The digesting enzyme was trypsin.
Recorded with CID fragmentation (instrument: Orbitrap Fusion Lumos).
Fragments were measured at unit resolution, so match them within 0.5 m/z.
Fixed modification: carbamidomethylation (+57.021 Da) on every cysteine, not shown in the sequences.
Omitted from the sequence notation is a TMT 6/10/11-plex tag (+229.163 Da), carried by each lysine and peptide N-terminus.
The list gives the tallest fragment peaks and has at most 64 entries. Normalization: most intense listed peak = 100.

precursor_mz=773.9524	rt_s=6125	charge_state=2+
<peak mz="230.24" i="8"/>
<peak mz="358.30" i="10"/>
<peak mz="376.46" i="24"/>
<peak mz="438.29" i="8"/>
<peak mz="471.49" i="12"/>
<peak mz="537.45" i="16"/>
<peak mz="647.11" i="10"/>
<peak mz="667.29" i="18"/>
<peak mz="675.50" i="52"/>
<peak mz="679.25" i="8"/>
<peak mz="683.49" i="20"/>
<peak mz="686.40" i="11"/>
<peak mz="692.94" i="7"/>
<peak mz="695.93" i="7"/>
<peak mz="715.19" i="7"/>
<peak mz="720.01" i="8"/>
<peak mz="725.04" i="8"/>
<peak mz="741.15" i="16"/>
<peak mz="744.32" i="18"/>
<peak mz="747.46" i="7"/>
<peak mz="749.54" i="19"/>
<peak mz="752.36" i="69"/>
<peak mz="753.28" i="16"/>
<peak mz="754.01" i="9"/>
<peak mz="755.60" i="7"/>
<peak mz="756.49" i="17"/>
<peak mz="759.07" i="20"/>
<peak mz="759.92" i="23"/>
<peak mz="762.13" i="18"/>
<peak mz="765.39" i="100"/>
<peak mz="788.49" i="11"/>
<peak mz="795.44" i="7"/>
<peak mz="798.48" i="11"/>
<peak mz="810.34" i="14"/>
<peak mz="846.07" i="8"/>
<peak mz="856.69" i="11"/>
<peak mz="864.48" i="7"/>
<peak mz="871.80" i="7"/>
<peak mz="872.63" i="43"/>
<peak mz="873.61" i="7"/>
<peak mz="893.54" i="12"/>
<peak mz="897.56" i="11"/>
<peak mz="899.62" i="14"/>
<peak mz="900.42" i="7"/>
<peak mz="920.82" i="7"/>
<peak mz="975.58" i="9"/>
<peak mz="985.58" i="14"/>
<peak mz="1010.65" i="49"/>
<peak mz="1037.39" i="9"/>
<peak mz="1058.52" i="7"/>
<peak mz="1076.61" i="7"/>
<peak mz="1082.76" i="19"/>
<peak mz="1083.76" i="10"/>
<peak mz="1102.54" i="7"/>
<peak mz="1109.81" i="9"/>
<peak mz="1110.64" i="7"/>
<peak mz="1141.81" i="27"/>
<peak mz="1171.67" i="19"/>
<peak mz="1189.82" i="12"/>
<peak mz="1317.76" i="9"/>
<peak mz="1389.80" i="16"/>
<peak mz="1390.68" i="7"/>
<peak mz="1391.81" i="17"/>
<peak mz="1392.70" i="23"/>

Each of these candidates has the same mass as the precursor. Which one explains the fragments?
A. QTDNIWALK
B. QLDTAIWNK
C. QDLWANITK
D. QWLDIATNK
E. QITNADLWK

E - QITNADLWK.

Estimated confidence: 0.99
Peak annotations: y1 at 376.46 | y3 at 675.50 | y6 at 975.58 | y7 at 1076.61 | y8 at 1189.82 | b1 at 358.30 | b2 at 471.49 | b4 at 686.40 | b6 at 872.63 | b7 at 985.58 | b8 at 1171.67 | y7-H2O at 1058.52 | precursor-H2O 2+ at 765.39 | b6 iso1 at 873.61